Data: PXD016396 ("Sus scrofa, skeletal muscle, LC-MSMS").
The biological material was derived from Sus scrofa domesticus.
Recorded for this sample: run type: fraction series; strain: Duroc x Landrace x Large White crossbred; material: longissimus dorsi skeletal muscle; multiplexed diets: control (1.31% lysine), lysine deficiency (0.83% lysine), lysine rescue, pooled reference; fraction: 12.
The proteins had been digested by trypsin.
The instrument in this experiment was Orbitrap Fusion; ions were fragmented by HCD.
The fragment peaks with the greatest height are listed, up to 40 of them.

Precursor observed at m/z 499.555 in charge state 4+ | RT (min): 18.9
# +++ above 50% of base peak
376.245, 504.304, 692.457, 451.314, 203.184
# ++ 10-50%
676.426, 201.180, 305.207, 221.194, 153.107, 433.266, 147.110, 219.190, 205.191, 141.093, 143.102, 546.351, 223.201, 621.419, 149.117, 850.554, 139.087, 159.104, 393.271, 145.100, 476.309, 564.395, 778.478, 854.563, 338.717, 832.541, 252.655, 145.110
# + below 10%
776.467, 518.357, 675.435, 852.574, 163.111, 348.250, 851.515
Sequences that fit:
1. (itraq8)-AQPAQSK(itraq8)PQK(itraq8) (90%)
Modified residues: an iTRAQ 8-plex tag on the N-terminus, an iTRAQ 8-plex tag on K7 and an iTRAQ 8-plex tag on K10; Monoisotopic mass: 1994.2041 Da; Intensity explained: 37%; Backbone bonds with an ion: 4 of 9; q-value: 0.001; Protein match: PDZ and LIM domain protein 7 (PDLIM7, A0A4X1SDF2); Position in protein: 141-150; Measured neutral mass: 1994.191 Da; Order not shown by the fragments: P3-K7, P8-Q9
Fragment matches: [(305.207, "intact tag"), (338.717, "y3^2"), (348.250, "a1"), (376.245, "b1"), (451.314, "y1"), (476.309, "a2"), (504.304, "b2"), (546.351, "y4-17^2"), (676.426, "y3")]